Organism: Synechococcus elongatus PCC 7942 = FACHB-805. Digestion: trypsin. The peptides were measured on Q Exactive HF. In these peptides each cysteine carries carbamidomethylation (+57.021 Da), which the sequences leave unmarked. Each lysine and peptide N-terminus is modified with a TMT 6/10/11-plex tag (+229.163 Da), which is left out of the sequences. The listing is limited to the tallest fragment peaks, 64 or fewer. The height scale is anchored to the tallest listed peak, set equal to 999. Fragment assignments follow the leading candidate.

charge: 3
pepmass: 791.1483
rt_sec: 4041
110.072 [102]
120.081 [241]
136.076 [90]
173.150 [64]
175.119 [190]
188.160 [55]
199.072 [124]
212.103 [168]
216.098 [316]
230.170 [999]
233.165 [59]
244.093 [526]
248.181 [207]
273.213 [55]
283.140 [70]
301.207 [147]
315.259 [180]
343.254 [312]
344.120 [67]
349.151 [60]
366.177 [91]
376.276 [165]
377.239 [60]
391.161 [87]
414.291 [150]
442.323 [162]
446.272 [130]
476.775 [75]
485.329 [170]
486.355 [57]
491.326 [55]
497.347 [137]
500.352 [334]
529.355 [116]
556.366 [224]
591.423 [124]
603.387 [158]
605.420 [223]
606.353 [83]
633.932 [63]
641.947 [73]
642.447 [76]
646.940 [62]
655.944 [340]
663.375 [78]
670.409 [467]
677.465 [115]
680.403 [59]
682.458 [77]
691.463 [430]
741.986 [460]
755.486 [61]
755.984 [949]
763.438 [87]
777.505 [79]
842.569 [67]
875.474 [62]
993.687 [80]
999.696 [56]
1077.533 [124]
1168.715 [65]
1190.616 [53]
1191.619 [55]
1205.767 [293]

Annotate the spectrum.
376.276 y1 +K, 993.687 y4 +FLK, 497.347 y4(2+), 1205.767 y6 +PD, 603.387 y6(2+), 301.207 b1 +A, 414.291 b2 +I, 485.329 b3 +A, 556.366 b4 +A, 670.409 b5 +N, 273.213 a1, 283.140 internal ANP, 120.081 immonium F, 230.170 tag ion

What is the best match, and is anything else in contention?
1. AIAANPNATIPDFLKK - confident

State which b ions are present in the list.
b1, b2, b3, b4 and b5.

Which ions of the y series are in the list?
y1, y4 and y6.

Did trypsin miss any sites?
Count: 1. Location: after K15.